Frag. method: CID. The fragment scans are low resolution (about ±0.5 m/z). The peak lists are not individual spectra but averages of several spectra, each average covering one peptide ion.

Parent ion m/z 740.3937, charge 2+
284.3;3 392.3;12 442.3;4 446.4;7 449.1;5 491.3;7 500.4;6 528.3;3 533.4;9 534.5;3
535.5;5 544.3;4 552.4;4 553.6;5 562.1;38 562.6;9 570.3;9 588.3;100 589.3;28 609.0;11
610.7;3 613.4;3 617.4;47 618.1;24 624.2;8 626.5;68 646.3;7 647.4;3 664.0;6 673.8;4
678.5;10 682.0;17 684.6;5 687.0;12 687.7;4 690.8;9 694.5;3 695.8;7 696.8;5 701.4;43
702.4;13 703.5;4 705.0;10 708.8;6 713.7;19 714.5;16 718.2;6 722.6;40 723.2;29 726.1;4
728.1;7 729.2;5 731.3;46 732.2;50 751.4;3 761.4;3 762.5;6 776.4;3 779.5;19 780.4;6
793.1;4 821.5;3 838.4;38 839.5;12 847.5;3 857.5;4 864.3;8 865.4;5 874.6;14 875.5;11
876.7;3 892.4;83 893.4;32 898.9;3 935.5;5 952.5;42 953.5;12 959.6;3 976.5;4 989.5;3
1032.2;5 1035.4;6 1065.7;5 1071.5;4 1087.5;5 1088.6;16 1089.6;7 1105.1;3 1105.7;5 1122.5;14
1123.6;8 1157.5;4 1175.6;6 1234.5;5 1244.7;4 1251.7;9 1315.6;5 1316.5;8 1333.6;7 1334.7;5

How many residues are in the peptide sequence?
It has 14 residues.

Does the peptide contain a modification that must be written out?
None.

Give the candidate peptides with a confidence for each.
VEEGLNHLPVSSAK
How sure: firm, 99%

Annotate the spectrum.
{"392.3": "y4", "491.3": "y5", "528.3": "b5", "533.4": "y10(2+)", "562.1": "y11(2+)", "570.3": "y6-H2O", "588.3": "y6", "589.3": "y6 iso1", "624.2": "b6-H2O", "626.5": "y12(2+)", "682.0": "y13-H2O(2+)", "690.8": "y13(2+)", "701.4": "y7", "702.4": "y7 iso1", "731.3": "precursor-H2O(2+)", "732.2": "precursor-NH3(2+)", "761.4": "b7-H2O", "821.5": "y8-NH3", "838.4": "y8", "839.5": "y8 iso1", "892.4": "b8", "893.4": "b8 iso1", "935.5": "y9-NH3", "952.5": "y9", "953.5": "y9 iso1", "989.5": "b9", "1071.5": "b10-NH3", "1088.6": "b10", "1089.6": "b10 iso1", "1122.5": "y11", "1123.6": "y11 iso1", "1157.5": "b11-H2O", "1175.6": "b11", "1244.7": "b12-H2O", "1251.7": "y12", "1315.6": "b13-H2O", "1333.6": "b13", "1334.7": "b13 iso1"}

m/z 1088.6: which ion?
That peak, m/z 1088.6, is b10: the first 10 residues (VEEGLNHLPV), charge 1+.

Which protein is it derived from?
Uracil phosphoribosyltransferase 1 (SPAC1B3.01c, O13867), residues 48 to 61.

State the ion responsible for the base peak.
That peak, m/z 588.3, is y6: the last 6 residues (PVSSAK), charge 1+.